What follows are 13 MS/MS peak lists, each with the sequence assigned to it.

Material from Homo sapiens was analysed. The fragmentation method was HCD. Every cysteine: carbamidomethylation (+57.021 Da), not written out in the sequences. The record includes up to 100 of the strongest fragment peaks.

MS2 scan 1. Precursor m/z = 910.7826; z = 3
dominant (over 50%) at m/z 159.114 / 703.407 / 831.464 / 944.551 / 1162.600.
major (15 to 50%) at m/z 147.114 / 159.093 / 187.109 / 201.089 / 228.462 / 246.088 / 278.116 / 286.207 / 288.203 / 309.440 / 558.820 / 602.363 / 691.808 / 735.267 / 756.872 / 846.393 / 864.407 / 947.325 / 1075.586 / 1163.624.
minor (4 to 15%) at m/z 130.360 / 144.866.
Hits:
  SVAESLNYVASWNM(ox)SMLQTQDLVK (confidence 0.85)
Molecular formula: C118H188N30O40S2
Measured neutral mass: 2729.326 Da
Residues the ladder does not order: S1-V2, A3-Y8, V9-M14, Q20-V23
Fragment matches: 147.114 y1, 159.093 Imm-W, 159.114 a2, 187.109 b2, 201.089 internal AE, 278.116 internal NY, 602.363 y5, 703.407 y6, 831.464 y7, 846.393 b8-H2O, 864.407 b8, 944.551 y8, 1075.586 y9, 1162.600 y10

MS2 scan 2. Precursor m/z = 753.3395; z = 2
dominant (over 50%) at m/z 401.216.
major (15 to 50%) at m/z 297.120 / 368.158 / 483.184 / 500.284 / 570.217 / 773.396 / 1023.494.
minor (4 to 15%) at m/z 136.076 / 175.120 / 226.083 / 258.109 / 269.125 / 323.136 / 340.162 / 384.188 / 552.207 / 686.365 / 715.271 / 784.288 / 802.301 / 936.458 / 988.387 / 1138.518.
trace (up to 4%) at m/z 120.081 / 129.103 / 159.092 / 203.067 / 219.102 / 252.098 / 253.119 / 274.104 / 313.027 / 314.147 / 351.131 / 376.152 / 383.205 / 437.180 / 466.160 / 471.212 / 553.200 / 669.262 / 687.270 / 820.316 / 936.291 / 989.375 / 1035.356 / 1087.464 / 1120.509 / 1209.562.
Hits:
  (pyro)-QNAADSYSWVPER (confidence 0.99)
Molecular formula: C66H92N18O23
Measured neutral mass: 1504.664 Da
Residues the ladder does not order: Q1-N2, P11-E12
Fragment matches: 136.076 Imm-Y, 159.092 Imm-W, 175.120 y1, 203.067 internal DS, 226.083 b2, 258.109 internal AAD, 269.125 a3, 274.104 internal ADS, 297.120 b3, 340.162 a4, 351.131 b4-NH3, 368.158 b4, 383.205 y3-H2O, 384.188 y3-NH3, 401.216 y3, 466.160 b5-NH3, 483.184 b5, 500.284 y4, 552.207 b6-H2O, 570.217 b6, 686.365 y5, 715.271 b7-H2O, 773.396 y6, 802.301 b8-H2O, 820.316 b8, 936.458 y7, 988.387 b9-H2O, 989.375 b9-NH3, 1023.494 y8, 1120.509 y9-H2O, 1138.518 y9, 1209.562 y10

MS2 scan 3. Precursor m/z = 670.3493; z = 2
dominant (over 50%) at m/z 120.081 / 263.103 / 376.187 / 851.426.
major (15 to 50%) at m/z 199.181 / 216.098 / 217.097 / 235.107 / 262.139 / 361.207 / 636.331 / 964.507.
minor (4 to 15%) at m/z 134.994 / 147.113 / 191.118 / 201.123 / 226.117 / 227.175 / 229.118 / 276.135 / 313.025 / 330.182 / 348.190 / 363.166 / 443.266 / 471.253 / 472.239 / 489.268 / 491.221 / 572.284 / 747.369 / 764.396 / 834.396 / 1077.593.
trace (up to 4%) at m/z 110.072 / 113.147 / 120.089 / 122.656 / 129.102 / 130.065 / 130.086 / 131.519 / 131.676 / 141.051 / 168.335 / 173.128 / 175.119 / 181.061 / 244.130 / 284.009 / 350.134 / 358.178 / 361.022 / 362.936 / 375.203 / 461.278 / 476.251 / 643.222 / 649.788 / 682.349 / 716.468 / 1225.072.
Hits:
  FDLISQFQVDK (confidence 0.99)
Molecular formula: C62H94N14O19
Measured neutral mass: 1338.684 Da
Residues the ladder does not order: F1-D2
Fragment matches: 120.081 Imm-F, 129.102 y1-H2O, 130.086 y1-NH3, 147.113 y1, 173.128 internal IS-CO, 199.181 internal LI-CO, 201.123 internal IS, 216.098 internal SQ, 227.175 internal LI, 229.118 internal DL, 235.107 a2, 244.130 y2-H2O, 262.139 y2, 263.103 b2, 276.135 internal QF, 348.190 a3, 358.178 b3-H2O, 361.207 y3, 363.166 internal SQF, 375.203 internal FQV, 376.187 b3, 461.278 a4, 471.253 b4-H2O, 472.239 y4-NH3, 476.251 internal ISQF, 489.268 b4, 491.221 internal SQFQ, 636.331 y5, 747.369 y6-NH3, 764.396 y6, 834.396 b7-NH3, 851.426 b7, 964.507 y8, 1077.593 y9

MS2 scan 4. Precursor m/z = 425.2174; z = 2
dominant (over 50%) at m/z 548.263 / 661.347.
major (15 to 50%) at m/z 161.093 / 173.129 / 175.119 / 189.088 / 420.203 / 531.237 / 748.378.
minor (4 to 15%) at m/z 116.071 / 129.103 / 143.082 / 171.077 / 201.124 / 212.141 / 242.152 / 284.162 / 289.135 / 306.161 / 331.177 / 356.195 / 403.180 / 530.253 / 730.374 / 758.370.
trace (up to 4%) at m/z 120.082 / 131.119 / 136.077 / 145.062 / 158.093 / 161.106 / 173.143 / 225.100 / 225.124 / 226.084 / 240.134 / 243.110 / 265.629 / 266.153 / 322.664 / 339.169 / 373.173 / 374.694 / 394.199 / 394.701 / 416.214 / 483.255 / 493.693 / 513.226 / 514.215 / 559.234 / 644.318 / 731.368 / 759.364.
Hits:
  TSLQNMR (confidence 0.99)
Molecular formula: C33H60N12O12S
Measured neutral mass: 848.420 Da
Residues the ladder does not order: none
Fragment matches: 158.093 y1-NH3, 161.093 a2, 171.077 b2-H2O, 173.129 internal SL-CO, 175.119 y1, 189.088 b2, 201.124 internal SL, 242.152 internal LQ, 243.110 internal QN, 284.162 b3-H2O, 289.135 y2-NH3, 306.161 y2, 322.664 y5-NH3^2+, 331.177 y5^2+, 356.195 internal LQN, 374.694 y6^2+, 403.180 y3-NH3, 416.214 prec-H2O^2+, 420.203 y3, 530.253 y4-H2O, 531.237 y4-NH3, 548.263 y4, 644.318 y5-NH3, 661.347 y5, 730.374 y6-H2O, 748.378 y6

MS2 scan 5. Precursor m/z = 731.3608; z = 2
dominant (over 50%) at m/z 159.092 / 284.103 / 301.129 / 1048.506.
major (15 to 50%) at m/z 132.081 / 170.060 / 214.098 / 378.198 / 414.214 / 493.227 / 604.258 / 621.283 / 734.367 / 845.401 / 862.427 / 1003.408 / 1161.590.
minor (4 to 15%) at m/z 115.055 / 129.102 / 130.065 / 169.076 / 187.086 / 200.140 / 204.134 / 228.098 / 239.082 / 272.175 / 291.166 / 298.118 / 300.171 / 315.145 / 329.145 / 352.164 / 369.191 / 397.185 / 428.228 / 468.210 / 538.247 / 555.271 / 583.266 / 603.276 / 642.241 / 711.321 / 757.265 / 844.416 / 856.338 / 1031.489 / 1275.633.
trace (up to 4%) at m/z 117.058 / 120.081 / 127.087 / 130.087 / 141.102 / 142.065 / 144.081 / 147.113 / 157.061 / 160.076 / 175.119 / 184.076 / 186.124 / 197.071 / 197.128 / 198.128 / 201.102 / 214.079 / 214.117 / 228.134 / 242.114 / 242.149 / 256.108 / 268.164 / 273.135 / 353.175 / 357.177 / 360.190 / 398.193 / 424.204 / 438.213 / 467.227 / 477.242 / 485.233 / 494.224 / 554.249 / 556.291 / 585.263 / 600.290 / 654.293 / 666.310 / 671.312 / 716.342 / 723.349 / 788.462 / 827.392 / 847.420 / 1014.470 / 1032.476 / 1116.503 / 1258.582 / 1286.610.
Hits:
  WNIWQIQDSSGK (confidence 0.99)
Molecular formula: C66H96N18O20
Measured neutral mass: 1460.707 Da
Residues the ladder does not order: none
Fragment matches: 129.102 y1-H2O, 130.087 y1-NH3, 147.113 y1, 159.092 Imm-W, 186.124 y2-H2O, 200.140 internal NI-CO, 204.134 y2, 228.134 internal NI, 242.149 internal QI, 272.175 internal IW-CO, 273.135 a2, 284.103 b2-NH3, 291.166 y3, 300.171 internal IW, 301.129 b2, 315.145 internal WQ, 357.177 internal IQD, 360.190 y4-H2O, 378.198 y4, 397.185 b3-NH3, 414.214 b3, 428.228 internal IWQ, 485.233 internal QIQD, 493.227 y5, 556.291 internal WQIQ, 583.266 b4-NH3, 600.290 b4, 603.276 y6-H2O, 604.258 y6-NH3, 621.283 y6, 711.321 b5-NH3, 734.367 y7, 844.416 y8-H2O, 845.401 y8-NH3, 862.427 y8, 1031.489 y9-NH3, 1048.506 y9, 1161.590 y10, 1258.582 b10, 1275.633 y11

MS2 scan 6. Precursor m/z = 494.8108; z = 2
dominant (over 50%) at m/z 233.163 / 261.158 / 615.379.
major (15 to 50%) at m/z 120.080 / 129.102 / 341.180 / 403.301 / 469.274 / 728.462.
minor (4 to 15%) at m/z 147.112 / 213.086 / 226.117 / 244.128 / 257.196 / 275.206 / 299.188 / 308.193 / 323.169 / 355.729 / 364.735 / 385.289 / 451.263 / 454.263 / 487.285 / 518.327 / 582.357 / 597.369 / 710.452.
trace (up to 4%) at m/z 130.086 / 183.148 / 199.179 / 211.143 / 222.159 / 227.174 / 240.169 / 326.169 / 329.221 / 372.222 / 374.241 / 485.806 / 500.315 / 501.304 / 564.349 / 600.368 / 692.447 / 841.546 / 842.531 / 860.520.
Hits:
  FLLPDKKK (confidence 0.99)
Molecular formula: C48H81N11O11
Measured neutral mass: 987.607 Da
Residues the ladder does not order: none
Fragment matches: 120.080 Imm-F, 129.102 y1-H2O, 130.086 y1-NH3, 147.112 y1, 183.148 internal LP-CO, 199.179 internal LL-CO, 211.143 internal LP, 213.086 internal PD, 227.174 internal LL, 233.163 a2, 244.128 internal DK, 257.196 y2-H2O, 261.158 b2, 275.206 y2, 299.188 y5-H2O^2+, 308.193 y5^2+, 326.169 internal LPD, 341.180 internal PDK, 355.729 y6-H2O^2+, 364.735 y6^2+, 372.222 internal DKK, 374.241 b3, 385.289 y3-H2O, 403.301 y3, 454.263 internal LPDK, 469.274 internal PDKK, 485.806 prec-H2O^2+, 500.315 y4-H2O, 501.304 y4-NH3, 518.327 y4, 597.369 y5-H2O, 615.379 y5, 710.452 y6-H2O, 728.462 y6, 841.546 y7

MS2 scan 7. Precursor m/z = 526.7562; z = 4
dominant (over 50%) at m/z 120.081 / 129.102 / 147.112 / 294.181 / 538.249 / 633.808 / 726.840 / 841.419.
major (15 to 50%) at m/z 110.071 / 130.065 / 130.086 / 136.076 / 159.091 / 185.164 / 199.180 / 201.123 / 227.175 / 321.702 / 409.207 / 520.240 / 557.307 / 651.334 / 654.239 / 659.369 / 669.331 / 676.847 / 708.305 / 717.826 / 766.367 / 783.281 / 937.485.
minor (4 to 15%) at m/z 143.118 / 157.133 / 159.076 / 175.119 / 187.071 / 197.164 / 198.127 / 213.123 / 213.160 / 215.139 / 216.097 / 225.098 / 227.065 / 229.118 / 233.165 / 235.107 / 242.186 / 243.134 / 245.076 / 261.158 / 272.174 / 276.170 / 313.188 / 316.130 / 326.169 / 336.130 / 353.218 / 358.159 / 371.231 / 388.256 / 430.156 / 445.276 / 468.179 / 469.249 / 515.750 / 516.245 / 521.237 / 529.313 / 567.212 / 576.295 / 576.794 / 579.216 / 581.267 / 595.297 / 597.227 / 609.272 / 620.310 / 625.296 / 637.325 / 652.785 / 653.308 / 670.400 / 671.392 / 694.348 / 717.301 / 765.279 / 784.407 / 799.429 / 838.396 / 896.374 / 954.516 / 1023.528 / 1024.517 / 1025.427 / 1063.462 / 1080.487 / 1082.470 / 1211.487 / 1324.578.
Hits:
  KIEWLESHQDADIEDFK at M+1 (confidence 0.90)
Molecular formula: C94H139N23O32
Measured neutral mass: 2102.996 Da (M+1 peak)
Residues the ladder does not order: K1-I2
Fragment matches: 110.071 Imm-H, 120.081 Imm-F, 129.102 y1-H2O, 130.086 y1-NH3, 147.112 y1, 159.076 internal DA-CO, 159.091 Imm-W, 187.071 internal DA, 201.123 internal DI-CO, 215.139 internal IE-CO, 225.098 internal SH, 227.065 internal ED-H2O, 229.118 internal DI, 242.186 b2, 243.134 internal IE, 245.076 internal ED, 276.170 y2-H2O, 294.181 y2, 316.130 internal EW, 326.169 y5^2+, 353.218 b3-H2O, 358.159 internal DIE, 371.231 b3, 409.207 y3, 430.156 internal QDAD, 468.179 internal SHQD, 516.245 y13^3+, 520.240 y4-H2O, 529.313 a4, 538.249 y4, 557.307 b4, 576.295 b9^2+, 576.794 b9^2+ iso1, 609.272 y10^2+, 625.296 b10-NH3^2+, 633.808 b10^2+, 651.334 y5, 652.785 y11^2+, 669.331 b11^2+, 670.400 b5, 708.305 y12-H2O^2+, 717.301 y12^2+, 717.826 b12-H2O^2+, 726.840 b12^2+, 766.367 y6, 799.429 b6, 1023.528 b8, 1063.462 y9-NH3, 1080.487 y9

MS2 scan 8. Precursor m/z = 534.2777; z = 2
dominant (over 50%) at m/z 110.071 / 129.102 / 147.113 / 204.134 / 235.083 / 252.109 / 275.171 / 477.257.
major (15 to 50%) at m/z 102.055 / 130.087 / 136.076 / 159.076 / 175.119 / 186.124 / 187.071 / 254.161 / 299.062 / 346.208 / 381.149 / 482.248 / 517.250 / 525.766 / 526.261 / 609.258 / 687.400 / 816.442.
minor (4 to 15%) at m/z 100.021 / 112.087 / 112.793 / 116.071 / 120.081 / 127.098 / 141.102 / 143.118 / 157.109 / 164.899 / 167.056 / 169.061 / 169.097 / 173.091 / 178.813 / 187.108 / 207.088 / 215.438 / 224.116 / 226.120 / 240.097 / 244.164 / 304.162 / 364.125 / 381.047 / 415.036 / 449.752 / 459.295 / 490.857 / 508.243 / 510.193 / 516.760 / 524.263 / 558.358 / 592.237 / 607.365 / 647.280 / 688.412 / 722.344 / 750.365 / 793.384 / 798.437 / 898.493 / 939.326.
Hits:
  NHEEVLAAGK (confidence 0.99)
Molecular formula: C45H74N14O16
Measured neutral mass: 1066.541 Da
Residues the ladder does not order: none
Fragment matches: 102.055 Imm-E, 110.071 Imm-H, 129.102 y1-H2O, 130.087 y1-NH3, 147.113 y1, 186.124 y2-H2O, 187.108 y2-NH3, 204.134 y2, 224.116 a2, 235.083 b2-NH3, 252.109 b2, 275.171 y3, 346.208 y4, 364.125 b3-NH3, 381.149 b3, 459.295 y5, 477.257 y9^2+, 510.193 b4, 525.766 prec-NH3^2+, 558.358 y6, 592.237 b5-NH3, 609.258 b5, 687.400 y7, 722.344 b6, 793.384 b7, 798.437 y8-H2O, 816.442 y8

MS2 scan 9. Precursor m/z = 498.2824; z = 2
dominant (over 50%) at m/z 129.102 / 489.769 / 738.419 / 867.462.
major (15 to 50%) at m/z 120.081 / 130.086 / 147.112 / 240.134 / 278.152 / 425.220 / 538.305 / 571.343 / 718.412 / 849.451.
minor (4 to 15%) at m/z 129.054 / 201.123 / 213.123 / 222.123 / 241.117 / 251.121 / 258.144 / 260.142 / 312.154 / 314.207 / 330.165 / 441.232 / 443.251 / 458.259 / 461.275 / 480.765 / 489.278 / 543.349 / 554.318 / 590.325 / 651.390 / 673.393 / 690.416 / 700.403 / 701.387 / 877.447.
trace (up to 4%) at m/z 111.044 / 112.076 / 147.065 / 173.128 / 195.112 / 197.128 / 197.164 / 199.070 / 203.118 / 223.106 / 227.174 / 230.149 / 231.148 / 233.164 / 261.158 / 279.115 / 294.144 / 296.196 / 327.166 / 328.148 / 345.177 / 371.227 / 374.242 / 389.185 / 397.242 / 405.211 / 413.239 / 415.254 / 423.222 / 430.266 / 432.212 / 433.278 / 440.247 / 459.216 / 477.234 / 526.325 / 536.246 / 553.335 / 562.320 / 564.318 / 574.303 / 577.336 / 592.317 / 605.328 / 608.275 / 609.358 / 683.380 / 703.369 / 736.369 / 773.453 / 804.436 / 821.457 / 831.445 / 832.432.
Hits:
  KESLIFMK (confidence 0.99)
Molecular formula: C46H78N10O12S
Measured neutral mass: 994.550 Da
Residues the ladder does not order: none
Fragment matches: 120.081 Imm-F, 129.102 y1-H2O, 130.086 y1-NH3, 147.112 y1, 173.128 internal SL-CO, 201.123 internal SL, 227.174 internal LI, 230.149 a2, 233.164 internal IF-CO, 240.134 b2-H2O, 241.117 b2-NH3, 251.121 internal FM-CO, 258.144 b2, 260.142 y2-H2O, 261.158 internal IF, 278.152 y2, 279.115 internal FM, 296.196 internal SLI-H2O, 312.154 internal ESL-H2O, 314.207 internal SLI, 327.166 b3-H2O, 328.148 b3-NH3, 330.165 internal ESL, 345.177 b3, 374.242 internal LIF, 425.220 y3, 430.266 a4, 440.247 b4-H2O, 441.232 b4-NH3, 443.251 internal ESLI, 458.259 b4, 461.275 internal SLIF, 489.278 prec-H2O^2+, 489.769 prec-NH3^2+, 538.305 y4, 543.349 a5, 553.335 b5-H2O, 554.318 b5-NH3, 571.343 b5, 651.390 y5, 690.416 a6, 700.403 b6-H2O, 701.387 b6-NH3, 718.412 b6, 738.419 y6, 821.457 a7, 831.445 b7-H2O, 832.432 b7-NH3, 849.451 b7, 867.462 y7

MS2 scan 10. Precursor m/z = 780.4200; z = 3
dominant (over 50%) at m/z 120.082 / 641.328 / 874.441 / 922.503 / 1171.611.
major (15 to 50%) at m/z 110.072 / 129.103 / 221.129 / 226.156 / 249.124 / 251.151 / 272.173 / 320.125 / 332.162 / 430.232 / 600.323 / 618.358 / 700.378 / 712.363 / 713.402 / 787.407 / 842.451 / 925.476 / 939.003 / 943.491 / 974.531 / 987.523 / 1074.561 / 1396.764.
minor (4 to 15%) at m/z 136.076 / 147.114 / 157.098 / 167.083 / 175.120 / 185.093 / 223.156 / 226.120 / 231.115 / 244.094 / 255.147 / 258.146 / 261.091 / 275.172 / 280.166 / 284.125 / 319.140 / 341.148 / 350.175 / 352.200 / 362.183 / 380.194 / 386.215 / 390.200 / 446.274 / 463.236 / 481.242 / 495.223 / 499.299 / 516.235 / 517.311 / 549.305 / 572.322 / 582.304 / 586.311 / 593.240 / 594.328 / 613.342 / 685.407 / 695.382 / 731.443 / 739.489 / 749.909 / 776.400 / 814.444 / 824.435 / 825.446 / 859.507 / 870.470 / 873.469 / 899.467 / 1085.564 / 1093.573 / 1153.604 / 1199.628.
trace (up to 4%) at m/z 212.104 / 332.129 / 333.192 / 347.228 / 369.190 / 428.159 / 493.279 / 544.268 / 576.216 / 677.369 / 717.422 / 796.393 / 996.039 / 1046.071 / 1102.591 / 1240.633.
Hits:
  TFTLHLETPKPSISSSNLNPR (confidence 0.99)
Molecular formula: C103H167N29O33
Measured neutral mass: 2338.238 Da
Residues the ladder does not order: T1-F2, P9-K10
Fragment matches: 110.072 Imm-H, 120.082 Imm-F, 157.098 internal PS-CO, 167.083 internal PS-H2O, 175.120 y1, 185.093 internal PS, 212.104 internal NP, 221.129 a2, 223.156 internal LH-CO, 226.156 internal PK, 231.115 b2-H2O, 249.124 b2, 251.151 internal LH, 255.147 y2-NH3, 272.173 y2, 332.162 b3-H2O, 350.175 b3, 352.200 internal TLH, 362.183 internal HLE-H2O, 369.190 y3-NH3, 380.194 internal HLE, 386.215 y3, 481.242 internal HLET, 493.279 internal LHLE, 499.299 y4, 572.322 a5, 582.304 b5-H2O, 586.311 y11^2+, 600.323 b5, 613.342 y5, 685.407 a6, 695.382 b6-H2O, 700.378 y6, 713.402 b6, 787.407 y7, 824.435 b7-H2O, 842.451 b7, 870.470 y16^2+, 874.441 y8, 925.476 b8-H2O, 939.003 y17^2+, 943.491 b8, 987.523 y9, 1046.071 y19^2+, 1074.561 y10, 1153.604 y11-H2O, 1171.611 y11, 1396.764 y13

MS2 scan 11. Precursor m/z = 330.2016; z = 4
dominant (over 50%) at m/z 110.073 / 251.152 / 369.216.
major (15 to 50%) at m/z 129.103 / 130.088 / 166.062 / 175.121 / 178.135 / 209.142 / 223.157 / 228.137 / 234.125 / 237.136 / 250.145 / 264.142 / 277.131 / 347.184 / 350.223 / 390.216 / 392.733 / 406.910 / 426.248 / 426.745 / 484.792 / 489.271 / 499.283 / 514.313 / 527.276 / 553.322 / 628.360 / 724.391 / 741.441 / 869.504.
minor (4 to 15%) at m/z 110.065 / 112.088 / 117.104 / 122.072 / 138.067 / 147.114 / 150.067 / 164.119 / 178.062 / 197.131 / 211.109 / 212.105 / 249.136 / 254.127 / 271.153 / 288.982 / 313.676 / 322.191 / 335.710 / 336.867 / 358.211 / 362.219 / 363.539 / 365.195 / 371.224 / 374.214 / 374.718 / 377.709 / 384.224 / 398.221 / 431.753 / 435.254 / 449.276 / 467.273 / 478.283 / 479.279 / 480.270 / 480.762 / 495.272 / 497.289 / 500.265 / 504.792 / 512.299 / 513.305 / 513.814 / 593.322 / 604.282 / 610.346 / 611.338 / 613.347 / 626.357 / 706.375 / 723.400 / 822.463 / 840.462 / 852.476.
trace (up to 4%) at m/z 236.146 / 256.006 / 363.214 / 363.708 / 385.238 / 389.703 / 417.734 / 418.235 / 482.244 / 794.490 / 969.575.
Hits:
  VLHVQLNRPNK (confidence 0.99)
Molecular formula: C58H100N20O15
Measured neutral mass: 1316.777 Da
Residues the ladder does not order: P9-N10
Fragment matches: 110.073 Imm-H, 112.088 Imm-R-NH3, 129.103 y1-H2O, 130.088 y1-NH3, 147.114 y1, 350.223 b3, 358.211 y3, 365.195 internal HVQ, 369.216 y9^3+, 371.224 y6^2+, 406.910 y10^3+, 426.745 y7-NH3^2+, 435.254 y7^2+, 478.283 internal LHVQ, 484.792 y8^2+, 497.289 y4-NH3, 512.299 internal QLNR, 514.313 y4, 553.322 y9^2+, 611.338 y5-NH3, 628.360 y5, 741.441 y6, 852.476 y7-NH3, 869.504 y7

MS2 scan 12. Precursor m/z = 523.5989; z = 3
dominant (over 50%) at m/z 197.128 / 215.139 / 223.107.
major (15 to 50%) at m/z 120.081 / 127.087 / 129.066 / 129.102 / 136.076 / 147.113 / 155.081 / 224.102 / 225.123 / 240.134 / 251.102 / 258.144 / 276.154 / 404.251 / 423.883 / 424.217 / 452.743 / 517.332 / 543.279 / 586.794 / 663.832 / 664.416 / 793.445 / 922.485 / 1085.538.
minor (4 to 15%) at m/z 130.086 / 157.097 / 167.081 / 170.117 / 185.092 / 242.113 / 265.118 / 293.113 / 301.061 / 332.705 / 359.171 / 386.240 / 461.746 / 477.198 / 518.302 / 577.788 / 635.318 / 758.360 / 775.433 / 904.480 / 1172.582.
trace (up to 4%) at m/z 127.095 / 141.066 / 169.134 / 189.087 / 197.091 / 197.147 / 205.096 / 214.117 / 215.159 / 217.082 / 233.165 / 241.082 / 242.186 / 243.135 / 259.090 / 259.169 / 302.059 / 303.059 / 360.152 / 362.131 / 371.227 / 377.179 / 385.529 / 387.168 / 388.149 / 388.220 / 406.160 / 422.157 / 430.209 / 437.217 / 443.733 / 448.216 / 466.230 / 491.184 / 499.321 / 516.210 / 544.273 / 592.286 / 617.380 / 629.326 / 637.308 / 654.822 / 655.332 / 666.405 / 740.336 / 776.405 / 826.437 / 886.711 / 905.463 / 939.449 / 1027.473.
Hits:
  EIGPSYEEFLKEK (confidence 0.99)
Molecular formula: C72H109N15O24
Measured neutral mass: 1567.775 Da
Residues the ladder does not order: E1-I2
Fragment matches: 120.081 Imm-F, 127.087 internal GP-CO, 129.102 y1-H2O, 130.086 y1-NH3, 136.076 Imm-Y, 147.113 y1, 155.081 internal GP, 157.097 internal PS-CO, 167.081 internal PS-H2O, 185.092 internal PS, 215.139 a2, 223.107 internal SY-CO, 224.102 internal GPS-H2O, 225.123 b2-H2O, 241.082 internal EE-H2O, 242.113 internal GPS, 242.186 internal LK, 243.135 b2, 251.102 internal SY, 258.144 y2-H2O, 259.090 internal EE, 259.169 y4^2+, 265.118 internal YE-CO, 276.154 y2, 293.113 internal YE, 332.705 y5^2+, 371.227 internal LKE, 386.240 y3-H2O, 388.149 internal EEF-H2O, 388.220 y6-H2O^2+, 404.251 y3, 406.160 internal EEF, 422.157 internal YEE, 423.883 y10^3+, 424.217 y10^3+ iso1, 452.743 y7-H2O^2+, 461.746 y7^2+, 466.230 b5-H2O, 477.198 internal PSYE, 499.321 y4-H2O, 517.332 y4, 543.279 y8^2+, 577.788 y9-H2O^2+, 586.794 y9^2+, 635.318 y10^2+, 654.822 y11-H2O^2+, 663.832 y11^2+, 775.433 y6-H2O, 793.445 y6, 904.480 y7-H2O, 905.463 y7-NH3, 922.485 y7, 1085.538 y8, 1172.582 y9

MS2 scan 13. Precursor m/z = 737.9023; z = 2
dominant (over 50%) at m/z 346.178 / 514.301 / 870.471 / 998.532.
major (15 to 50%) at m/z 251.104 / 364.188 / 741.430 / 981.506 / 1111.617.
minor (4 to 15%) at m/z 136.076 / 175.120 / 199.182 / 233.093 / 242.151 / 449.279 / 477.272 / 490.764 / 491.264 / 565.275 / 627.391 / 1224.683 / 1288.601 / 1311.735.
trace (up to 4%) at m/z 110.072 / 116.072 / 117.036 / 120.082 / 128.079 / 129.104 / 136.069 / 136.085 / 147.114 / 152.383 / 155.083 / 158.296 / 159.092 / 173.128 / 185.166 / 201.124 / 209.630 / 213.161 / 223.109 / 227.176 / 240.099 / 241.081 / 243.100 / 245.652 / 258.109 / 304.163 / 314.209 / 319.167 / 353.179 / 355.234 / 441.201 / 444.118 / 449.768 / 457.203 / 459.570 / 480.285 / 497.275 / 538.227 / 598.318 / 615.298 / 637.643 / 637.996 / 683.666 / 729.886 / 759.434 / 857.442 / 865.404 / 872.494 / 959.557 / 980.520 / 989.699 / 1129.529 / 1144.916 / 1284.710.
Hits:
  YSLLQENLPLER (confidence 0.99)
Molecular formula: C66H107N17O21
Measured neutral mass: 1473.790 Da
Residues the ladder does not order: P9-L10
Fragment matches: 136.076 Imm-Y, 173.128 internal SL-CO, 175.120 y1, 199.182 internal LL-CO, 201.124 internal SL, 223.109 a2, 227.176 internal LL, 233.093 b2-H2O, 240.099 internal QE-H2O, 242.151 internal LQ, 251.104 b2, 258.109 internal QE, 304.163 y2, 314.209 internal SLL, 346.178 b3-H2O, 355.234 internal LLQ, 364.188 b3, 449.279 a4, 477.272 b4, 490.764 y8-H2O^2+, 491.264 y8-H2O^2+ iso1, 497.275 y4-NH3, 514.301 y4, 627.391 y5, 741.430 y6, 870.471 y7, 980.520 y8-H2O, 981.506 y8-NH3, 998.532 y8, 1111.617 y9, 1311.735 y11